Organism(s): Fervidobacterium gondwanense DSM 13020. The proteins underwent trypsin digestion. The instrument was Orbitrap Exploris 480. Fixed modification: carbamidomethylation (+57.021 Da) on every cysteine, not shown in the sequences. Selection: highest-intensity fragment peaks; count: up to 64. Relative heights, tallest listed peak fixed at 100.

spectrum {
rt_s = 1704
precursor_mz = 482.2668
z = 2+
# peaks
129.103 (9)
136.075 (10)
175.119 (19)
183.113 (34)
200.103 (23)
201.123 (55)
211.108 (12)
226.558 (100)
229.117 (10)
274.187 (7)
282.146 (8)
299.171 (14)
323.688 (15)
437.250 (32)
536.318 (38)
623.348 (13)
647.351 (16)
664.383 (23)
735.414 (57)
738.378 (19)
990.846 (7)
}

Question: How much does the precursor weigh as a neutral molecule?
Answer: Take the m/z, subtract 1.00728, multiply what remains by 2, and you get 962.519 Da.

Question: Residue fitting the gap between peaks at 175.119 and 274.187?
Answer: Observed 99.068, residue mass 99.068, matched to valine (V).

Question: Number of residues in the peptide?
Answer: Residues: 8.

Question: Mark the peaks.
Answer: 175.119 is y1 | 274.187 is y2 | 437.250 is y3 | 536.318 is y4 | 664.383 is y5 | 735.414 is y6 | 229.117 is b2 | 647.351 is y5-17 | 211.108 is b2-18 | 282.146 is b3-18 | 201.123 is a2 | 200.103 is int AQ | 299.171 is int VAQ | 136.075 is Imm-Y

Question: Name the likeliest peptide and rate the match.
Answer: EVAQVYVR - 99%

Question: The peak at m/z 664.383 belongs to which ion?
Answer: The peak at m/z 664.383 comes from y5, that is, the last 5 residues (QVYVR), charge 1+.